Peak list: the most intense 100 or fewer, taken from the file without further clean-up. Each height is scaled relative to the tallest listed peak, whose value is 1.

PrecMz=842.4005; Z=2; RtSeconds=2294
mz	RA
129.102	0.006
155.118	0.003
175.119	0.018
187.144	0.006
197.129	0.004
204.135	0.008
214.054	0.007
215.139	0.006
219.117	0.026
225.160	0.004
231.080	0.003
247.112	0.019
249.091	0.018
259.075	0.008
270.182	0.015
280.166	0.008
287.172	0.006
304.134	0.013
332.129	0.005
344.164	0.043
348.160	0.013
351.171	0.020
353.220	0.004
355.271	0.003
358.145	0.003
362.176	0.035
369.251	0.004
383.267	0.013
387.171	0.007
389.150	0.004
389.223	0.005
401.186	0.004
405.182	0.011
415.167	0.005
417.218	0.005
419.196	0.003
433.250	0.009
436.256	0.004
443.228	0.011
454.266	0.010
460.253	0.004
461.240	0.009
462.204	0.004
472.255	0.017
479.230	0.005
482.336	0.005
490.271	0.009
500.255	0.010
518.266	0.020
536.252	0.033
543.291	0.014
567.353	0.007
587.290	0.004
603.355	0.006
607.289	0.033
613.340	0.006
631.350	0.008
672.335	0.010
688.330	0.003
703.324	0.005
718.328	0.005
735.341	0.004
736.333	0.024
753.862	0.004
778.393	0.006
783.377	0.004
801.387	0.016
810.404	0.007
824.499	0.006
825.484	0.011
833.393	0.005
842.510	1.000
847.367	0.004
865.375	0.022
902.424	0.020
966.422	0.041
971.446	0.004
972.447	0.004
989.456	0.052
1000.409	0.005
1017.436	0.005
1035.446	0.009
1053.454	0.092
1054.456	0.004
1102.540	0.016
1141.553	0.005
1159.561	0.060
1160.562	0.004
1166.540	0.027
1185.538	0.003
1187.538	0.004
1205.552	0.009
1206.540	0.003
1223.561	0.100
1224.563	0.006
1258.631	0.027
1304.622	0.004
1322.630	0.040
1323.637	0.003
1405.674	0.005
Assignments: 204.135 [y(2) +GK] | 351.171 [y(3) +M(ox)] | 479.230 [y(4) +Q] | 536.252 [y(5) +G] | 607.289 [y(6) +A] | 736.333 [y(7) +E] | 865.375 [y(8) +E] | 966.422 [y(9) +T] | 1053.454 [y(10) +S] | 1166.540 [y(11) +L] | 1223.561 [y(12) +G] | 1322.630 [y(13) +V] | 735.341 [y(14)++ +M(ox)] | 215.139 [b(2) +IT] | 362.176 [b(3) +M(ox)] | 461.240 [b(4) +V] | 518.266 [b(5) +G] | 631.350 [b(6) +L] | 129.102 [y(1)-H2O] | 287.172 [y(3)-CH4SO] | 462.204 [y(4)-NH3] | 472.255 [y(5)-CH4SO] | 543.291 [y(6)-CH4SO] | 672.335 [y(7)-CH4SO] | 718.328 [y(7)-H2O] | 847.367 [y(8)-H2O] | 902.424 [y(9)-CH4SO] | 989.456 [y(10)-CH4SO] | 1035.446 [y(10)-H2O] | 1102.540 [y(11)-CH4SO] | 1159.561 [y(12)-CH4SO] | 1206.540 [y(12)-NH3] | 1258.631 [y(13)-CH4SO] | 1304.622 [y(13)-H2O] | 1405.674 [y(14)-CH4SO] | 197.129 [b(2)-H2O] | 344.164 [b(3)-H2O] | 454.266 [b(5)-CH4SO] | 500.255 [b(5)-H2O] | 567.353 [b(6)-CH4SO] | 613.340 [b(6)-H2O] | 187.144 [a(2)] | 433.250 [a(4)] | 490.271 [a(5)] | 603.355 [a(6)] | 810.404 [p-CH4SO++] | 833.393 [p-H2O++] | 219.117 [internal M(ox)V-CO] | 231.080 [internal TM(ox)-H2O] | 247.112 [internal M(ox)V] | 249.091 [internal TM(ox)] | 270.182 [internal VGL] | 304.134 [internal M(ox)VG] | 348.160 [internal TM(ox)V] | 405.182 [internal TM(ox)VG] | 417.218 [internal M(ox)VGL] | 1054.456 [y(10) isotope] | 1160.562 [y(12)-CH4SO isotope] | 1224.563 [y(12) isotope] | 1323.637 [y(13) isotope]
Peptide call: ITM(ox)VGLSTEEAGQM(ox)GK
Match probability: 99%
Other candidates: none
PTMs: oxidation on M3 and oxidation on M14
Monoisotopic mass: 1682.7855 Da
Mass error: +0.5 ppm
Bond coverage: 13 of 15
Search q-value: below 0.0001
Measured neutral mass: 1682.786 Da

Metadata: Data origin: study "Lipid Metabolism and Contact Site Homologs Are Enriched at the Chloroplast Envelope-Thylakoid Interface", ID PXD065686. The sample originates from Lathyrus oleraceus. Sample conditions: material: chloroplast membrane fraction; extract: sucrose gradient membrane fraction, in-gel tryptic digest. Protease used: trypsin. Note that the instrument was Orbitrap Eclipse.